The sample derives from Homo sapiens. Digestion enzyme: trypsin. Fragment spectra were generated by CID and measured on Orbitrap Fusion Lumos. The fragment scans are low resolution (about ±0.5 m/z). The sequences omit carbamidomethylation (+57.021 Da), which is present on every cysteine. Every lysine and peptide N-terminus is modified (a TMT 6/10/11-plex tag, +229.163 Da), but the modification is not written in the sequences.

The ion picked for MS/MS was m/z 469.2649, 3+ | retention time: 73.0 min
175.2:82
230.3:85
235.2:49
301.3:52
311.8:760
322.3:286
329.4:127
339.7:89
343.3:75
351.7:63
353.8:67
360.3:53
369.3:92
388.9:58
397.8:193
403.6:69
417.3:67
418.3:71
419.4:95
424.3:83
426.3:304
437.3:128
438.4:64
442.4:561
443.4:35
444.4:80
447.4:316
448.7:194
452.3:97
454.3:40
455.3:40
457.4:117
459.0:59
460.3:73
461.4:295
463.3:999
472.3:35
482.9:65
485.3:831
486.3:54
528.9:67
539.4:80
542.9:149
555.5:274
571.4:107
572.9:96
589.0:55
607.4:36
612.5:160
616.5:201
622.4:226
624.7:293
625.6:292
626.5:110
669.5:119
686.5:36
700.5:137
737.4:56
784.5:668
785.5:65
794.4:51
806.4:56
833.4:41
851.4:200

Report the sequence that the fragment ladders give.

The 3+ precursor at m/z 469.2649 corresponds to a neutral mass of 1404.773 Da.

y ladder from the C-terminus, baseline water + proton = 19.018:
y1 175.2: +156.2 = R
y2 322.3: +147.1 = F
y3 485.3: +163.0 = Y
y4 622.4: +137.1 = H
y5 737.4: +115.0 = D
y6 794.4: +57.0 = G
y7 851.4: +57.0 = G
Taking the last y ion from MH+ leaves 554.4 = a stretch that the mass alone does not identify

b series, reading in from the N-terminus, initial value a proton (1.007):
b1 329.4: +328.4 = V with the terminal +229.16
b2 442.4: +113.0 = L/I
b3 555.5: +113.1 = L/I
b4 612.5: +57.0 = G
b5 669.5: +57.0 = G
b6 784.5: +115.0 = D

Assigned peptide VILGGDHYFR, theoretical mass 1404.772 Da. The masses do not tell L from I, so that choice is not read from the ladders.

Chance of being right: 99%
Explained peaks: y1+ = 175.2, a1+ = 301.3, y4++ = 311.8, y2+ = 322.3, b1+ = 329.4, y5++ = 369.3, y6++ = 397.8, b2-H2O+ = 424.3, y7++ = 426.3, b2+ = 442.4, b2+ isotope = 443.4, b7++ = 461.4, precursor-H2O+++ = 463.3, y8++ = 482.9, y3+ = 485.3, y3+ isotope = 486.3, y9++ = 539.4, b8++ = 542.9, b3+ = 555.5, b4+ = 612.5, b9++ = 616.5, y4+ = 622.4, b5+ = 669.5, y5+ = 737.4, b6+ = 784.5, b6+ isotope = 785.5, y6+ = 794.4, y7-H2O+ = 833.4, y7+ = 851.4